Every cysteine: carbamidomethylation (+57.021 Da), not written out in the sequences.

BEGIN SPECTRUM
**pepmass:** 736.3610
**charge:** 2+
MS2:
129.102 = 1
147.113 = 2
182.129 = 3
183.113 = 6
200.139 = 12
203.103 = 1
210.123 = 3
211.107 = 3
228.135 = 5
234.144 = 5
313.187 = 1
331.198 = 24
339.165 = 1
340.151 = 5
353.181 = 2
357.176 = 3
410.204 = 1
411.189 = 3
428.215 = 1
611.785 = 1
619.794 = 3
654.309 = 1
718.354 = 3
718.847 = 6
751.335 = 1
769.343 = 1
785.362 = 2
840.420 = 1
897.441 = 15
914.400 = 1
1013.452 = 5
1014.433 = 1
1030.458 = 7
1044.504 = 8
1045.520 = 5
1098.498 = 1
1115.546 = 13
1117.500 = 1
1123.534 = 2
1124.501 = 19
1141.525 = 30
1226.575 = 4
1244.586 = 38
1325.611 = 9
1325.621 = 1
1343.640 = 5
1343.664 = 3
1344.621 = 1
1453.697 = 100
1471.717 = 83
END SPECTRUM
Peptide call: not identified
Neutral mass: 1470.707 Da

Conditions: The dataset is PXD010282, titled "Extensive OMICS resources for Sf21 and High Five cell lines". Species in the dataset: Spodoptera frugiperda and Trichoplusia ni. Conditions of this sample: strain: High Five; material: cells; extract: tryptic peptides, high pH reversed-phase prefractionated; method: MaxQuant Andromeda peak list, HCD FTMS. Proteins were cut into peptides with trypsin. Processing: isotope clusters collapsed and converted to charge 1; other peaks left as measured.